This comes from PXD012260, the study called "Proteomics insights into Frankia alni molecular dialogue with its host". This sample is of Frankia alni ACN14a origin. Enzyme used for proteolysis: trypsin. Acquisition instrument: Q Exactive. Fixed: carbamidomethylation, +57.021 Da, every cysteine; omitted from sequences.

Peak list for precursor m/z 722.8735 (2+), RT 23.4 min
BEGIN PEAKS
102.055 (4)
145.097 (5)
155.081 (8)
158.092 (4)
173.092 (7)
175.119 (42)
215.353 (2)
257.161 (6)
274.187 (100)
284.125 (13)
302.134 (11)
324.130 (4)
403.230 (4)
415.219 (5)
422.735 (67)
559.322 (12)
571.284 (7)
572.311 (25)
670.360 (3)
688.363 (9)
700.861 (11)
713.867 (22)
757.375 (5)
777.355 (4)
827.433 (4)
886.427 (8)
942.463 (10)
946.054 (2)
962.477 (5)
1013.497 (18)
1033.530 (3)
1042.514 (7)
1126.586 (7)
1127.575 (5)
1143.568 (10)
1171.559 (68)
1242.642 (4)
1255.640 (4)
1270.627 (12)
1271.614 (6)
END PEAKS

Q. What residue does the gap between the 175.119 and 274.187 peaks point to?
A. The peaks are 99.068 apart, matching valine (V) with residue mass 99.068.

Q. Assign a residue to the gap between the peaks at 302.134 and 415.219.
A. Measured gap 113.085 versus residue mass 113.084: a match to leucine or isoleucine (L/I).

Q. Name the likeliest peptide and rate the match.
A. ATELADREGVEVR (99%)

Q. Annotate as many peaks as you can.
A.
imm(E)	102.055
a2	145.097
b2-H2O	155.081
y1-NH3	158.092
b2	173.092
y1	175.119
y2-NH3	257.161
y2	274.187
b3-H2O	284.125
b3	302.134
y3	403.230
b4	415.219
y7²⁺	422.735
y5	559.322
y10²⁺	572.311
y6	688.363
p-H2O²⁺	713.867
y7-NH3	827.433
b8	886.427
y8-NH3	942.463
y9-NH3	1013.497
b10	1042.514
y10-NH3	1126.586
a11	1143.568
b11	1171.559
b12	1270.627

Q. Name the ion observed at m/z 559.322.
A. Ion: y5. m/z: 559.322. Corresponds to the last 5 residues (GVEVR), charge 1+.